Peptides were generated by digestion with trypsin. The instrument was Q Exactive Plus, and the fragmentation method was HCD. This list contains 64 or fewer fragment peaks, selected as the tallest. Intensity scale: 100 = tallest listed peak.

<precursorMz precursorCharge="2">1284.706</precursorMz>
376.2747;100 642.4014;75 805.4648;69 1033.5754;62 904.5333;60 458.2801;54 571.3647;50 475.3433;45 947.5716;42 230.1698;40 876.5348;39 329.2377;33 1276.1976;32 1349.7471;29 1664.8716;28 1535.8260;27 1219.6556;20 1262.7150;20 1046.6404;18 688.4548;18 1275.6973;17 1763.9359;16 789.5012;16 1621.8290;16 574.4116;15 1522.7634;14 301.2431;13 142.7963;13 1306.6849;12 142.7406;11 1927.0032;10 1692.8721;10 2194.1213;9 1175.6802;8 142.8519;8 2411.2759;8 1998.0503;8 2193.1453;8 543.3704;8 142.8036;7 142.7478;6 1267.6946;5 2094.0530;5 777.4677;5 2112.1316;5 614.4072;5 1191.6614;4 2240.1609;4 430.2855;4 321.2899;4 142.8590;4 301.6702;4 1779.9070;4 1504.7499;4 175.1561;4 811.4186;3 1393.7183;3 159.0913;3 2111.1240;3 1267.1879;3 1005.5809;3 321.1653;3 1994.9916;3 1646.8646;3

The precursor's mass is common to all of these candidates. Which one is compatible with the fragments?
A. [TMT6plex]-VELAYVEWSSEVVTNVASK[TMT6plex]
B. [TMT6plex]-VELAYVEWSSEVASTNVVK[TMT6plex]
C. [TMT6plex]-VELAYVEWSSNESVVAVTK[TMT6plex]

B, peptide [TMT6plex]-VELAYVEWSSEVASTNVVK[TMT6plex].

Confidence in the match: secure, 99%
Marked peaks:
ion	m/z
W immonium	159.09
whole tag	230.17
a1	301.24
b1	329.24
y1	376.27
a2	430.29
b2	458.28
y2	475.34
a3	543.37
b3	571.36
y3	574.41
a4	614.41
b4	642.40
y4	688.45
a5	777.47
y5	789.50
b5	805.46
y6	876.53
b6	904.53
y7	947.57
a7	1005.58
b7	1033.58
y8	1046.64
y9	1175.68
a8	1191.66
b8	1219.66
y10	1262.72
parent-H2O++	1275.70
parent-NH3++	1276.20
b9	1306.68
y11	1349.75
b10	1393.72
b11-H2O	1504.75
b11	1522.76
y12	1535.83
b12	1621.83
y13-H2O	1646.86
y13	1664.87
b13	1692.87
y14	1763.94
b14	1779.91
y15	1927.00
b16	1994.99
y16	1998.05
b17	2094.05
y17	2111.12
y17 isotope	2112.13
y18	2240.16